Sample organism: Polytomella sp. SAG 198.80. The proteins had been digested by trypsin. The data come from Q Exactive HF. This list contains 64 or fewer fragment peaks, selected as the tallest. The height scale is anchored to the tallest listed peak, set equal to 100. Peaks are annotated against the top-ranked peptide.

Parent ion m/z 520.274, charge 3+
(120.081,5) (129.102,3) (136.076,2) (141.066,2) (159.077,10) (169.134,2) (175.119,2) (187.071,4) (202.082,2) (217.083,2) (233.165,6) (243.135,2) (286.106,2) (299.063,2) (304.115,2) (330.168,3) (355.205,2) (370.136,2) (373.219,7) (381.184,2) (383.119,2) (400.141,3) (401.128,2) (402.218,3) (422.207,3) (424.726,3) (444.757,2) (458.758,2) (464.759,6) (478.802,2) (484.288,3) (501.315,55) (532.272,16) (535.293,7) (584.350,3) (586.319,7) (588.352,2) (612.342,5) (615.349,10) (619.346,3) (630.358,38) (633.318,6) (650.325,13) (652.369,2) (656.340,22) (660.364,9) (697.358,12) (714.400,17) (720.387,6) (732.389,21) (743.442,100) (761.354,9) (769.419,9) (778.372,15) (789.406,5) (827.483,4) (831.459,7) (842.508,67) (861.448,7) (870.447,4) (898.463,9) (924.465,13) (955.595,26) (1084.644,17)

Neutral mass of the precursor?
1557.800 Da, from (m/z − 1.00728) × 3.

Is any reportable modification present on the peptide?
No.

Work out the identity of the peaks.
y4 (501.315); y5 +E (630.358); y6 +L (743.442); y7 +V (842.508); y8 +L (955.595); y9 +E (1084.644); b2 +DA (187.071); y1-H2O (129.102); y4-NH3 (484.288); y5-H2O (612.342); b4-H2O (370.136); a2 (159.077); int(NS) (202.082); int(SE) (217.083); int(EL) (243.135); int(SSE-H2O) (286.106); int(SSE) (304.115); int(SEL) (330.168)

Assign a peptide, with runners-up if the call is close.
  DANSSELVLEPTRK (0.99)

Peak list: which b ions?
b2.

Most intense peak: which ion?
m/z 743.442 is assigned as y6, that is, the last 6 residues (LEPTRK), charge 1+.